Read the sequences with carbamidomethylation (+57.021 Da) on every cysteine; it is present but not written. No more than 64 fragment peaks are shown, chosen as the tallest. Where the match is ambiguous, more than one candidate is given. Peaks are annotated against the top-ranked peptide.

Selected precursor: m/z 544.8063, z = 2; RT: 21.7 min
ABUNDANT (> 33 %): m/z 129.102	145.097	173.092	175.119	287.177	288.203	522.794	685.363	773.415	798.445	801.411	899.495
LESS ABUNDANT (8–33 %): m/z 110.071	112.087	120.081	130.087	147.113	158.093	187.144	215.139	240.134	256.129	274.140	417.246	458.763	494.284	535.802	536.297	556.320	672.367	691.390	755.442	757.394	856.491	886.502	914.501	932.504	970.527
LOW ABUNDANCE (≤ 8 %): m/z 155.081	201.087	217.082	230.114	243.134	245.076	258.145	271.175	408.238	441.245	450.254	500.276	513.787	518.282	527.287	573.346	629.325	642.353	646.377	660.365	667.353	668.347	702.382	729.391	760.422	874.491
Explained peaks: 175.119 y1 +R, 288.203 y2 +L, 417.246 y3 +E, 573.346 y4 +R, 287.177 y4 2+, 702.382 y5 +E, 408.238 y6 2+ +L, 458.763 y7 2+ +T, 494.284 y8 2+ +A, 173.092 b2 +TA, 274.140 b3 +T, 672.367 b6 +LER, 801.411 b7 +E, 914.501 b8 +L, 158.093 y1-NH3, 271.175 y2-NH3, 556.320 y4-NH3, 685.363 y5-NH3, 798.445 y6-NH3, 899.495 y7-NH3, 450.254 y7-NH3 2+, 970.527 y8-NH3, 155.081 b2-H2O, 256.129 b3-H2O, 145.097 a2, 773.415 a7, 886.502 a8, 535.802 p-H2O 2+, 536.297 p-NH3 2+, 187.144 internal TL-CO, 215.139 internal TL, 243.134 internal LE, 112.087 imm R-NH3
Suggested sequence: TATLERELR
Confidence: near certain, 99%
Molecular formula: C45H81N15O16; Error: -0.5 ppm; Bonds covered: 8 of 8

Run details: Sample conditions: run type: standard. Peptide fragmentation: HCD. The sample consists of synthetic peptides.